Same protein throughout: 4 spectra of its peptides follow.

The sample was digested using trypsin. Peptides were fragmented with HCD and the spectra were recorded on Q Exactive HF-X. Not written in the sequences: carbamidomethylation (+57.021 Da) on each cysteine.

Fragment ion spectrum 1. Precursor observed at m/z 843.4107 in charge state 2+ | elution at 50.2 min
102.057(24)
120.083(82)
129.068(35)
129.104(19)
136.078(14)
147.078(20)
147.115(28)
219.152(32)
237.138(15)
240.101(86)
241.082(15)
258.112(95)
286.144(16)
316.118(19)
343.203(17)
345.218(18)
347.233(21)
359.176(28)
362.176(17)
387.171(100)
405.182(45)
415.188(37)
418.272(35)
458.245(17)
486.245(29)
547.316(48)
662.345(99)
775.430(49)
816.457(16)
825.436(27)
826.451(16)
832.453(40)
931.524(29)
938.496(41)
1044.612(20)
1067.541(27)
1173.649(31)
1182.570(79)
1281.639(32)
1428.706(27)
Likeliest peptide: EQFVDEYLN(+0.98)EASIK
ID confidence: confident, 99%
Competing matches: none close
Ion assignments:
102.057(24) (a1+)
120.083(82) (imm. F)
129.068(35) (?)
129.104(19) (y1-H2O+)
136.078(14) (imm. Y)
147.078(20) (?)
147.115(28) (y1+)
219.152(32) (?)
237.138(15) (?)
240.101(86) (b2-H2O+)
241.082(15) (b2-NH3+)
258.112(95) (b2+)
286.144(16) (?)
316.118(19) (int. N(+0.98)EA)
343.203(17) (?)
345.218(18) (?)
347.233(21) (y3+)
359.176(28) (?)
362.176(17) (int. FVD)
387.171(100) (b3-H2O+)
405.182(45) (b3+)
415.188(37) (?)
418.272(35) (y4+)
458.245(17) (?)
486.245(29) (b4-H2O+)
547.316(48) (y5+)
662.345(99) (y6+)
775.430(49) (y7+)
816.457(16) (?)
825.436(27) (?)
826.451(16) (?)
832.453(40) (?)
931.524(29) (?)
938.496(41) (y8+)
1044.612(20) (?)
1067.541(27) (y9+)
1173.649(31) (?)
1182.570(79) (y10+)
1281.639(32) (y11+)
1428.706(27) (y12+)

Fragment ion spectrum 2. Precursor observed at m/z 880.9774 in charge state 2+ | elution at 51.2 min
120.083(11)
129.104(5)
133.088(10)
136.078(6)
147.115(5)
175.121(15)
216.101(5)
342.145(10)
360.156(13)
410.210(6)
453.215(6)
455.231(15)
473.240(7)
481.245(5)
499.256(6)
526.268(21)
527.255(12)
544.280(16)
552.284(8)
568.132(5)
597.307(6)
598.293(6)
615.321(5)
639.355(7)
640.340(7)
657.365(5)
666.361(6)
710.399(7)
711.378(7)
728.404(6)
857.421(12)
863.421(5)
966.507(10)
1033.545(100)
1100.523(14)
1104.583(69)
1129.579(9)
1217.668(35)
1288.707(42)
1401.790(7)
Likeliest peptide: GSNTLAIAPGEVVVYDR
ID confidence: confident, 99%
Competing matches: none close
Ion assignments:
120.083(11) (?)
129.104(5) (?)
133.088(10) (?)
136.078(6) (imm. Y)
147.115(5) (?)
175.121(15) (y1+)
216.101(5) (int. NT)
342.145(10) (b4-H2O+)
360.156(13) (b4+)
410.210(6) (?)
453.215(6) (y3+)
455.231(15) (b5-H2O+)
473.240(7) (b5+)
481.245(5) (?)
499.256(6) (?)
526.268(21) (b6-H2O+)
527.255(12) (b6-NH3+)
544.280(16) (b6+)
552.284(8) (y4+)
568.132(5) (?)
597.307(6) (?)
598.293(6) (?)
615.321(5) (?)
639.355(7) (b7-H2O+)
640.340(7) (b7-NH3+)
657.365(5) (b7+)
666.361(6) (?)
710.399(7) (b8-H2O+)
711.378(7) (b8-NH3+)
728.404(6) (b8+)
857.421(12) (?)
863.421(5) (?)
966.507(10) (?)
1033.545(100) (y9+)
1100.523(14) (?)
1104.583(69) (y10+)
1129.579(9) (?)
1217.668(35) (y11+)
1288.707(42) (y12+)
1401.790(7) (y13+)

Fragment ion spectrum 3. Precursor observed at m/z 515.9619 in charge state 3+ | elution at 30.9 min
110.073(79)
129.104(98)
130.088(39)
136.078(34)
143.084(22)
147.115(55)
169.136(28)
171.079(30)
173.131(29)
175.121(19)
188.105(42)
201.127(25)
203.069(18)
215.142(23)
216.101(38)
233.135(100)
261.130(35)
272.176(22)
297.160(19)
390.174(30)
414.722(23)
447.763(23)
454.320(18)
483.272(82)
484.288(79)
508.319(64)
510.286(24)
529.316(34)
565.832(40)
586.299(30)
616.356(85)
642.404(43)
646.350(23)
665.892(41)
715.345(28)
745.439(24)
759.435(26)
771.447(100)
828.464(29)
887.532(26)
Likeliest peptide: NTVTN(+0.98)KKLEEAGIK
ID confidence: confident, 98%
Competing matches: none close
Ion assignments:
110.073(79) (?)
129.104(98) (y1-H2O+)
130.088(39) (y1-NH3+)
136.078(34) (?)
143.084(22) (?)
147.115(55) (y1+)
169.136(28) (?)
171.079(30) (?)
173.131(29) (?)
175.121(19) (?)
188.105(42) (a2+)
201.127(25) (?)
203.069(18) (?)
215.142(23) (?)
216.101(38) (b2+)
233.135(100) (?)
261.130(35) (?)
272.176(22) (?)
297.160(19) (b3-H2O+)
390.174(30) (?)
414.722(23) (?)
447.763(23) (?)
454.320(18) (?)
483.272(82) (?)
484.288(79) (?)
508.319(64) (y9++)
510.286(24) (parent-NH3+++)
529.316(34) (?)
565.832(40) (y10++)
586.299(30) (?)
616.356(85) (y11++)
642.404(43) (?)
646.350(23) (y6+)
665.892(41) (y12++)
715.345(28) (?)
745.439(24) (?)
759.435(26) (y7+)
771.447(100) (?)
828.464(29) (?)
887.532(26) (y8+)

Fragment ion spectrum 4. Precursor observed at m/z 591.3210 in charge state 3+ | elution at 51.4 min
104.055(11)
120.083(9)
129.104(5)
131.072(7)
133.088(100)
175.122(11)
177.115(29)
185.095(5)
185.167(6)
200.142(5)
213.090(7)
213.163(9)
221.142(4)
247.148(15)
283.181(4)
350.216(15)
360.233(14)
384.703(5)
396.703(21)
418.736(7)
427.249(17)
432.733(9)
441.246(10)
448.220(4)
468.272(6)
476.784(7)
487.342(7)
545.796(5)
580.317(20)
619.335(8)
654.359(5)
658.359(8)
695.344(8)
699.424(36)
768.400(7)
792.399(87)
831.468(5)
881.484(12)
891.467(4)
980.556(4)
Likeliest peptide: PGKELENLVPDYLER
ID confidence: confident, 99%
Competing matches: none close
Ion assignments:
104.055(11) (?)
120.083(9) (?)
129.104(5) (?)
131.072(7) (?)
133.088(100) (b3-H2O++)
175.122(11) (y1+)
177.115(29) (?)
185.095(5) (int. PD-CO)
185.167(6) (int. LV-CO)
200.142(5) (?)
213.090(7) (int. PD)
213.163(9) (int. LV)
221.142(4) (?)
247.148(15) (?)
283.181(4) (b3+)
350.216(15) (?)
360.233(14) (?)
384.703(5) (b7++)
396.703(21) (y6++)
418.736(7) (?)
427.249(17) (?)
432.733(9) (b8-NH3++)
441.246(10) (b8++)
448.220(4) (?)
468.272(6) (?)
476.784(7) (?)
487.342(7) (?)
545.796(5) (?)
580.317(20) (y4+)
619.335(8) (?)
654.359(5) (b6+)
658.359(8) (?)
695.344(8) (y5+)
699.424(36) (?)
768.400(7) (b7+)
792.399(87) (y6+)
831.468(5) (?)
881.484(12) (b8+)
891.467(4) (y7+)
980.556(4) (b9+)

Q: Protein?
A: Arginine deiminase (arcA, A0AAW8RAT9, Carnobacterium divergens).

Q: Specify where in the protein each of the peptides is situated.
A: PGKELENLVPDYLER (24-38), EQFVDEYLNEASIK (86-99), GSNTLAIAPGEVVVYDR (352-368), NTVTNKKLEEAGIK (369-382).

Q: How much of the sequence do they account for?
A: 60 of 412 amino acid residues (15%).